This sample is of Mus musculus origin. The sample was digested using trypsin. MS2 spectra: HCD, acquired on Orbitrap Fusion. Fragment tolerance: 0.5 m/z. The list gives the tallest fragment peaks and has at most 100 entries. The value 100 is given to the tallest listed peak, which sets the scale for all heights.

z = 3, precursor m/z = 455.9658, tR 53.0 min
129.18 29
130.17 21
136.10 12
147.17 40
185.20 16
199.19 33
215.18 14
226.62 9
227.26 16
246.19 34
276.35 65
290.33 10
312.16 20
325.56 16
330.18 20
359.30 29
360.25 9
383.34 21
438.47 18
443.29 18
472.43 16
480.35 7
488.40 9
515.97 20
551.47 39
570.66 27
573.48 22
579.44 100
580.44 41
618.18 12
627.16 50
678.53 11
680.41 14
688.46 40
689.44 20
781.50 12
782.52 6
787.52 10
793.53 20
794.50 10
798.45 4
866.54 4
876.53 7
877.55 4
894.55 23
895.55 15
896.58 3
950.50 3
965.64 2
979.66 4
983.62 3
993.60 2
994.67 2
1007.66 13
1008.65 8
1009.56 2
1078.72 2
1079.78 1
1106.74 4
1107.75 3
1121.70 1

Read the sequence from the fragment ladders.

Taking the precursor at m/z 455.9658 with its charge of 3+, we get a neutral mass of 1364.876 Da.

The y series goes from the C-terminus, and its starting value is water plus a proton (19.018):
y1 147.17: +128.15 = K/Q
y2 246.19: +99.02 = V
y3 359.30: +113.11 = L/I
y4 472.43: +113.13 = L/I
y5 573.48: +101.05 = T
y6 688.46: +114.98 = D
y7 787.52: +99.06 = V
y9 983.62: +196.10 = perhaps P + V (order unknown)
Final y -> MH+: 382.26 = a gap (residues unknown)

b series, read from the N-terminus, beginning at a proton (1.007):
b2 227.26: +226.25 = perhaps E + P, or L/I + L/I (order unknown)
b3 383.34: +156.08 = R
b4 480.35: +97.01 = P
b5 579.44: +99.09 = V
b6 678.53: +99.09 = V
b7 793.53: +115.00 = D
b8 894.55: +101.02 = T
b9 1007.66: +113.11 = L/I
From the last b ion to the whole peptide (MH+ - H2O): 340.21 = a gap (residues unknown)

Together the steps give <226.25>RPVVDTLLV(K/Q), with each open stretch written as its mass. Any L could be I.

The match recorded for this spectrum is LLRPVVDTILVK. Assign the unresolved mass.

The gap of 226.25 is LL, calculated 226.168.
The whole peptide comes to 1364.876 Da, against 1364.876 measured.

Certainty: 0.99
Fragment ions: 129.18 is y1-H2O | 147.17 is y1 | 199.19 is a2 | 227.26 is b2 | 246.19 is y2 | 290.33 is b5++ | 359.30 is y3 | 360.25 is y3 13C | 383.34 is b3 | 472.43 is y4 | 480.35 is b4 | 551.47 is a5 | 570.66 is y10++ | 573.48 is y5 | 579.44 is b5 | 580.44 is b5 13C | 627.16 is y11++ | 678.53 is b6 | 688.46 is y6 | 689.44 is y6 13C | 787.52 is y7 | 793.53 is b7 | 794.50 is b7 13C | 866.54 is a8 | 876.53 is b8-H2O | 894.55 is b8 | 895.55 is b8 13C | 965.64 is y9-H2O | 979.66 is a9 | 983.62 is y9 | 1007.66 is b9 | 1008.65 is b9 13C | 1121.70 is y10-H2O